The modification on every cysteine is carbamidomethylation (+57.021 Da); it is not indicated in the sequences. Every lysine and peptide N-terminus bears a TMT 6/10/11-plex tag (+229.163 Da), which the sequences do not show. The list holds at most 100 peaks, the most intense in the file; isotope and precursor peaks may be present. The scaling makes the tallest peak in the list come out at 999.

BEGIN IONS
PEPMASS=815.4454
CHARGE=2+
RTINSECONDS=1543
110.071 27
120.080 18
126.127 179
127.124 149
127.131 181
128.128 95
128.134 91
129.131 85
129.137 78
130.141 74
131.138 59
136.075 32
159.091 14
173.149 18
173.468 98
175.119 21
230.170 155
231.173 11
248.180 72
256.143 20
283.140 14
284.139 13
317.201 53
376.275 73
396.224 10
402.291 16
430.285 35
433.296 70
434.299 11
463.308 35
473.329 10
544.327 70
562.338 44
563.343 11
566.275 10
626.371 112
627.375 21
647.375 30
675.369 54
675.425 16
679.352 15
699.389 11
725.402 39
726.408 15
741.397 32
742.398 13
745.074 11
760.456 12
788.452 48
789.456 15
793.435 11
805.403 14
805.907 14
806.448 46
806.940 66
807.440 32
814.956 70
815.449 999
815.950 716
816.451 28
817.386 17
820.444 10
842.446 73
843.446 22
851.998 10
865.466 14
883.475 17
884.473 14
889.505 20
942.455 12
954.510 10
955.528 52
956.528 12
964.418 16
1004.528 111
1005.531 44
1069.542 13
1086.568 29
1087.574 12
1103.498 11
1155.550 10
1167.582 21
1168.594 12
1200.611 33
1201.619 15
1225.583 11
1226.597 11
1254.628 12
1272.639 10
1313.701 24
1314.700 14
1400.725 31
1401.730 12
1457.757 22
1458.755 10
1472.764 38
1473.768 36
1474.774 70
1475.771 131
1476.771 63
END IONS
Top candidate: SLNMLTDYSK, probability 0.99
Modified residues: only the fixed ones
Formula: C66[13C]8H122N14[15N]2O22S
Calculated monoisotopic mass: 1628.8849 Da
Precursor mass error: -5.3 ppm
Matched intensity: 77%
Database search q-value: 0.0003
Source protein: 4-aminobutyrate aminotransferase (CTHT_0025770, G0S677)
Position in protein: 78-87
Organism: Chaetomium thermophilum
Residues the ladder does not order: none
Peak annotations: 126.13 = tag reporter; 127.12 = tag reporter; 127.13 = tag reporter; 128.13 = tag reporter; 128.13 = tag reporter; 129.13 = tag reporter; 129.14 = tag reporter; 130.14 = tag reporter; 131.14 = tag reporter; 136.08 = imm. Y; 230.17 = tag ion; 231.17 = tag ion isotope; 317.20 = b1; 376.28 = y1; 402.29 = a2; 430.29 = b2; 463.31 = y2; 544.33 = b3; 626.37 = y3; 627.38 = y3 isotope; 647.38 = a4; 675.37 = b4; 741.40 = y4; 742.40 = y4 isotope; 760.46 = a5; 788.45 = b5; 789.46 = b5 isotope; 806.45 = precursor-H2O++; 806.94 = precursor-NH3++; 807.44 = precursor-NH3++ isotope; 815.45 = precursor++; 815.95 = precursor++ isotope; 816.45 = precursor++ 2nd isotope; 842.45 = y5; 843.45 = y5 isotope; 889.51 = b6; 955.53 = y6; 956.53 = y6 isotope; 1004.53 = b7; 1005.53 = b7 isotope; 1069.54 = y7-NH3; 1086.57 = y7; 1087.57 = y7 isotope; 1167.58 = b8; 1168.59 = b8 isotope; 1200.61 = y8; 1201.62 = y8 isotope; 1254.63 = b9; 1313.70 = y9; 1314.70 = y9 isotope

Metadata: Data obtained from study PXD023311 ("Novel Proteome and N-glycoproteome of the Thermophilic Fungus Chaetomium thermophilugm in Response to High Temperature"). Sample source (organism): Thermochaetoides thermophila. Recorded for this sample: strain: CGMCC 3.17990; material: mycelium; medium: CCM medium; time: 3 days growth; temperature: 30, 50 and 55 °C mixed in one TMT set; fraction: 8. enzyme=trypsin. MS/MS on Q Exactive Plus, fragmentation by HCD.